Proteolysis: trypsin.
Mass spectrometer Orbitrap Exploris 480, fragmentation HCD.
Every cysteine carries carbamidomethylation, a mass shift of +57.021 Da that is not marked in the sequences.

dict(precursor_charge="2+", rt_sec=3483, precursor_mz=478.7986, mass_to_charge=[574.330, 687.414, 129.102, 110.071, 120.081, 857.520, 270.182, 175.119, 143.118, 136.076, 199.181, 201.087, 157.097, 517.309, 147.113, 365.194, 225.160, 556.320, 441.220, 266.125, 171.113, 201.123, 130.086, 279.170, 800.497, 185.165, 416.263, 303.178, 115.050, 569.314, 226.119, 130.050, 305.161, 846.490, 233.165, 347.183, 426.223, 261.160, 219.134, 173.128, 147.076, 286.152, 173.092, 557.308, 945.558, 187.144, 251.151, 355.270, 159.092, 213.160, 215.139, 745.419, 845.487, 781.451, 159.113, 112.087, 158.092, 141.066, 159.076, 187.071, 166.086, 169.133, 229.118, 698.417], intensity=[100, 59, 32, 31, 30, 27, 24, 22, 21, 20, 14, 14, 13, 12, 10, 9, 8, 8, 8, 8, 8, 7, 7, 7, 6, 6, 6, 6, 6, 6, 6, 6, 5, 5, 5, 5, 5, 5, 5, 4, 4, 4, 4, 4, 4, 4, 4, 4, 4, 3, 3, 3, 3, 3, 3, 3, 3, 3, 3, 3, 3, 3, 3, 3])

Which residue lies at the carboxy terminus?
R, arginine.

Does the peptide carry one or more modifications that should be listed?
No modification to report.

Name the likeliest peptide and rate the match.
VGLIGTLGAR, 99%

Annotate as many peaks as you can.
112.087  immonium R-NH3
129.102  a2
141.066  internal-GT-H2O
143.118  internal-GL-CO
157.097  b2
158.092  y1-NH3
159.076  internal-GT
171.113  internal-GL
175.119  y1
187.144  internal-TL-CO
215.139  internal-TL
270.182  b3
286.152  y3-NH3
303.178  y3
416.263  y4
517.309  y5
556.320  y6-H2O
557.308  y6-NH3
574.330  y6
687.414  y7
800.497  y8
857.520  y9

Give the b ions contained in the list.
b2 and b3.

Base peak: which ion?
Identity of m/z 574.330: y6 - the last 6 residues (GTLGAR), charge 1+.

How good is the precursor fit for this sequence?
The error is +1.2 ppm, given a calculated m/z of 478.7980.

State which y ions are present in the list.
y1, y3, y4, y5, y6, y7, y8 and y9.